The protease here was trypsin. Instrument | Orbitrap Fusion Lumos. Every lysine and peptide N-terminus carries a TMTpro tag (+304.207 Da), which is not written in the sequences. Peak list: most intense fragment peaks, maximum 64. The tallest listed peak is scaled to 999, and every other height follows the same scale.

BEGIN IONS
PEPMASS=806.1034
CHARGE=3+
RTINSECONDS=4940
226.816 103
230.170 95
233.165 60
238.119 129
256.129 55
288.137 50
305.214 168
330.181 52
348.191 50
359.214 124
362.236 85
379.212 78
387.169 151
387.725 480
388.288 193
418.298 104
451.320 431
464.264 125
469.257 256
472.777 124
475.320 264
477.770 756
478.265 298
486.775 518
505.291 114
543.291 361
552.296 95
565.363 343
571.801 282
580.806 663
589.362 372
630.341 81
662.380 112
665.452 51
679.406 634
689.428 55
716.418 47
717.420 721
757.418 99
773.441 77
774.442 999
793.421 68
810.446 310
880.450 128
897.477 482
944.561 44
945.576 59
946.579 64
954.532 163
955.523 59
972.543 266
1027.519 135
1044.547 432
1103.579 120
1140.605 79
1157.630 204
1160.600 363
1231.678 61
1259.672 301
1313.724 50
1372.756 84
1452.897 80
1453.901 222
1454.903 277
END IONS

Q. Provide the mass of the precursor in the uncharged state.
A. Subtract 1.00728 from the m/z and multiply the result by 3: 2415.288 Da.

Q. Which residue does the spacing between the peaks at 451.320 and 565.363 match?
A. A residue mass of 114.043, that of asparagine (N), matches the observed gap of 114.043.

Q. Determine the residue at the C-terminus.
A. K = lysine.

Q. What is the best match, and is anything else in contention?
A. GINQGPTMGVIFSMNNK, 99%

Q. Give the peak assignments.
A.
y1	451.32
y2	565.36
y3	679.41
y4	810.45
y5	897.48
y6	1044.55
y7	1157.63
y9	1313.72
b1	362.24
b2	475.32
b3	589.36
b4	717.42
b5	774.44
b7	972.54
b8	1103.58
b9	1160.60
b10	1259.67
b11	1372.76
y3-NH3	662.38
y4-NH3	793.42
y5-NH3	880.45
y6-NH3	1027.52
y7-NH3	1140.61
b5-NH3	757.42
b7-H2O	954.53
b7-NH3	955.52
a4	689.43
a10	1231.68
internal GPT-H2O	238.12
internal GPT	256.13
internal MGV	288.14
internal IFS-H2O	330.18
internal IFS	348.19
internal GPTM	387.17
cleaved tag	305.21

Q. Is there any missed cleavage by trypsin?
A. Count: 0.

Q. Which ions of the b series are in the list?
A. b1, b2, b3, b4, b5, b7, b8, b9, b10 and b11.

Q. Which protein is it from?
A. ABC-type transport system involved in gliding motility (gldG, Q6MP41), residues 332 to 348.

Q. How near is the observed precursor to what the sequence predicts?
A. Calculated m/z: 806.1039; error: -0.7 ppm.